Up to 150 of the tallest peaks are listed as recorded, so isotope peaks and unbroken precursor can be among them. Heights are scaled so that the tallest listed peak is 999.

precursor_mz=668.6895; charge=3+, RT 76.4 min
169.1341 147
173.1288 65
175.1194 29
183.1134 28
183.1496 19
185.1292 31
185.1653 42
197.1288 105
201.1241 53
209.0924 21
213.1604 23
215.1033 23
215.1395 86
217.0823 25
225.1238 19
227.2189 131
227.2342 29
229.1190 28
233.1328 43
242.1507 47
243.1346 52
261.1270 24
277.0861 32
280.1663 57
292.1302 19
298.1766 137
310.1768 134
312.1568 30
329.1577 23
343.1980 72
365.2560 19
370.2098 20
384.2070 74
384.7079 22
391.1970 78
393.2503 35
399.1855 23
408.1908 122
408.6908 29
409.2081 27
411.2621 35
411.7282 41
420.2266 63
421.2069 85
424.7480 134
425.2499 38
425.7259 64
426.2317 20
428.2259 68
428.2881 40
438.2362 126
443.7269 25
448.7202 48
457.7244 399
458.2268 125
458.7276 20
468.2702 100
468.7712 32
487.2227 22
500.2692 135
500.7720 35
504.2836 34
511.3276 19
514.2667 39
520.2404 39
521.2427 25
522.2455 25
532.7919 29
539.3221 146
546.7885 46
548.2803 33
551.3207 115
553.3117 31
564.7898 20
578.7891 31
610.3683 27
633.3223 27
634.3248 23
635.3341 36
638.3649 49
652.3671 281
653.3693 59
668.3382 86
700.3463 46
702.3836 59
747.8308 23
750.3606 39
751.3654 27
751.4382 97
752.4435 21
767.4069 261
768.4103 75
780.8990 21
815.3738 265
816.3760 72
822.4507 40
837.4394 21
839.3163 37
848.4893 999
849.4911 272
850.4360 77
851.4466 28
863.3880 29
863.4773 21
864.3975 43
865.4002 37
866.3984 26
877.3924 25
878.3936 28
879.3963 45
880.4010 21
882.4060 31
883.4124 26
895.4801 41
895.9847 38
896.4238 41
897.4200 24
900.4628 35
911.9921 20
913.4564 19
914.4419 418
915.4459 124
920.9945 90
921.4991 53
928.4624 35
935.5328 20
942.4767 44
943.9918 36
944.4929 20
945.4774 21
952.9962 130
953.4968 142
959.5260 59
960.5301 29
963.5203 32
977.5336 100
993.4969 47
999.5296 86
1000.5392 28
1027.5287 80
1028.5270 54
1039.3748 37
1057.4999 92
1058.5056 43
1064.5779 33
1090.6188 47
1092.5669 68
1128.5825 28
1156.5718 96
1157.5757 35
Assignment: VN(+0.98)GRPLEM(+15.99)IEPVTLQYK - high
PTMs: deamidation on N2 and oxidation on M8
Chemical formula: C89H146N22O28S
Precursor mass error: +3.4 ppm
Matched intensity: 68%
Backbone bonds with an ion: 13 of 16
Measured neutral mass: 2003.047 Da
Residues the ladder does not order: G3-R4, P5-L6, Y16-K17
Peak annotations: 848.4893 [y7+], 914.4419 [b8+], 457.7244 [b8++], 652.3671 [y5+], 849.4911 [y7+ isotope], 767.4069 [b7+], 169.1341 [int PV-CO], 539.3221 [int PVTLQ], 953.4968 [y16++ isotope], 298.1766 [int PVT], 424.7480 [y7++], 310.1768 [y2+], 952.9962 [y16++], 438.2362 [y3+], 458.2268 [b8++ isotope], 915.4459 [b8+ isotope], 551.3207 [y4+], 197.1288 [int PV], 977.5336 [y8+], 751.4382 [y6+], 1156.5718 [b10+], 920.9945 [y16-CH4SO++], 999.5296 [a9+], 215.1395 [int TL], 421.2069 [y3-NH3+], 1027.5287 [b9+], 768.4103 [b7+ isotope], 384.2070 [b7++], 343.1980 [int TLQ], 1092.5669 [b10-CH4SO+], 428.2259 [b4+], 173.1288 [int VT-CO], 420.2266 [y3-H2O+], 702.3836 [int PVTLQY], 959.5260 [y8-H2O+], 653.3693 [y5+ isotope], 280.1663 [int PVT-H2O], 1028.5270 [b9+ isotope], 201.1241 [int VT], 921.4991 [y16-CH4SO++ isotope], 243.1346 [int LE], 638.3649 [b6+], 448.7202 [b8-H2O++], 1090.6188 [y9+], 242.1507 [int LQ], 233.1328 [int M(+15.99)I-CO], 896.4238 [b8-H2O+], 895.4801 [y15++], 514.2667 [b9++], 895.9847 [y15++ isotope], 425.2499 [y7++ isotope], 943.9918 [y16-H2O++], 411.2621 [int PVTL], 1157.5757 [b10+ isotope], 277.0861 [int EM(+15.99)], 578.7891 [b10++], 960.5301 [y8-H2O+ isotope], 183.1134 [int VT-H2O], 1000.5392 [a9+ isotope], 1128.5825 [a10+], 610.3683 [a6+], 261.1270 [int M(+15.99)I], 897.4200 [b8-H2O+ isotope], 215.1033 [b2+], 329.1577 [int N(+0.98)GR], 487.2227 [int PLEM(+15.99)], 384.7079 [b7++ isotope], 863.4773 [y15-CH4SO++], 752.4435 [y6+ isotope], 458.7276 [b8++ 2nd isotope], 944.4929 [y16-H2O++ isotope], 225.1238 [int LE-H2O], 292.1302 [int QY]

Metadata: The sample analysed here came from Danio rerio. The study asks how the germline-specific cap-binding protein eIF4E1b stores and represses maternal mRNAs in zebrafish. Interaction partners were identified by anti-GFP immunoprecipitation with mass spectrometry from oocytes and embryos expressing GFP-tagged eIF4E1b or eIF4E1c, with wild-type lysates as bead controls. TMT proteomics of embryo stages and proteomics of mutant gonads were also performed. Digested with trypsin. Method used for fragmentation: HCD.